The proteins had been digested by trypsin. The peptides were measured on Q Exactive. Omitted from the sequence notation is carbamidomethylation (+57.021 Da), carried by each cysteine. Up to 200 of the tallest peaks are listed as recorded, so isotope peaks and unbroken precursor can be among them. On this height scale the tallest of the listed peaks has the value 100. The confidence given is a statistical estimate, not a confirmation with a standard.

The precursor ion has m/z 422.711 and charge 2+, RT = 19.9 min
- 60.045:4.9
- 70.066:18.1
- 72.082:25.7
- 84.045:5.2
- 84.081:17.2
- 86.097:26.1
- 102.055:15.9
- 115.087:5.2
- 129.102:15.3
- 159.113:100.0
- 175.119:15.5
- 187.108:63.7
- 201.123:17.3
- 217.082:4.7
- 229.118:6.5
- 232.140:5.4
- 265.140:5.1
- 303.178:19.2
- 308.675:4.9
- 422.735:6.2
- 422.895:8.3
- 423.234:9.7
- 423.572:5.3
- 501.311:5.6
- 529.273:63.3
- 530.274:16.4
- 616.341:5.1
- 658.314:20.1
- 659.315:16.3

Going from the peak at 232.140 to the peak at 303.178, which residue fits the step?
A residue mass of 71.037, that of alanine (A), matches the observed gap of 71.038.

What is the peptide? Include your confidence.
SVEPEAGR
Match probability: 99%

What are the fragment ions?
60.045 (a1), 70.066 (P immonium), 72.082 (V immonium), 84.045 (E-H2O immonium), 102.055 (E immonium), 159.113 (a2), 175.119 (y1), 187.108 (b2), 201.123 (internal VE-CO), 229.118 (internal VE), 232.140 (y2), 265.140 (y5(2+)), 303.178 (y3), 529.273 (y5), 530.274 (y5 iso1), 658.314 (y6), 659.315 (y6 iso1)